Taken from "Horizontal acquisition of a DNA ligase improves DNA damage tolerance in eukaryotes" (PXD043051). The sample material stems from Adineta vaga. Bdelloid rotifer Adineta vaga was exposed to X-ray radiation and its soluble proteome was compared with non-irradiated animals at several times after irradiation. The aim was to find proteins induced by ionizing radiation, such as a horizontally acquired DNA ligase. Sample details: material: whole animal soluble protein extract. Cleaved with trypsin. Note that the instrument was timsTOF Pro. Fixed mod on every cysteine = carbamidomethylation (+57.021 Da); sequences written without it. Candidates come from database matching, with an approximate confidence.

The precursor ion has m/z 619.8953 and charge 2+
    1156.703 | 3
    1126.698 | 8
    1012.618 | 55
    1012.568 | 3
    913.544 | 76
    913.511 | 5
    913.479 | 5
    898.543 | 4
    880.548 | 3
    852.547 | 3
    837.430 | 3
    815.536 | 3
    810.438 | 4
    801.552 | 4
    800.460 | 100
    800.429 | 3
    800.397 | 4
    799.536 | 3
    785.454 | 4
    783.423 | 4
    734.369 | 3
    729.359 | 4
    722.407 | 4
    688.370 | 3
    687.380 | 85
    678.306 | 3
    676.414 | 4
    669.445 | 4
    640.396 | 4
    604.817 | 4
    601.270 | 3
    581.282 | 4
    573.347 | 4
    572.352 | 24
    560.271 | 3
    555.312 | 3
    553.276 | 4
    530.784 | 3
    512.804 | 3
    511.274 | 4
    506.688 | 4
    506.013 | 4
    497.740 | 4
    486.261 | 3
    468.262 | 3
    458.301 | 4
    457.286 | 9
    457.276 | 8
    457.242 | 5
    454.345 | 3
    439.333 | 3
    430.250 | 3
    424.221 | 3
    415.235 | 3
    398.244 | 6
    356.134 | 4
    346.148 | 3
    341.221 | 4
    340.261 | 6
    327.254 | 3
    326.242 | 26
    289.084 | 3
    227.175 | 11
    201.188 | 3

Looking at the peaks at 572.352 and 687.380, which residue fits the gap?
The interval measures 115.028 and matches aspartate (D), residue mass 115.027.

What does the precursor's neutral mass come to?
1237.776 Da, i.e. (m/z − 1.00728) × 2.

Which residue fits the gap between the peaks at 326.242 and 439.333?
The residue matching the gap of 113.091 is leucine or isoleucine (L/I), residue mass 113.084.

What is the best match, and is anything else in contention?
LLVLLDNLGIR (prob. 0.99)

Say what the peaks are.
{"458.301": "y4", "572.352": "y5", "687.380": "y6", "800.460": "y7", "913.544": "y8", "457.276": "y8++", "1012.618": "y9", "227.175": "b2", "326.242": "b3", "439.333": "b4", "783.423": "y7-NH3"}

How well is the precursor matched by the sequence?
With a calculated m/z of 619.8952, the error comes to +0.2 ppm.

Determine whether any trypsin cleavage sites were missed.
There are none.

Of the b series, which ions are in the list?
b2, b3 and b4.

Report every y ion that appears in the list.
y4, y5, y6, y7, y8 and y9.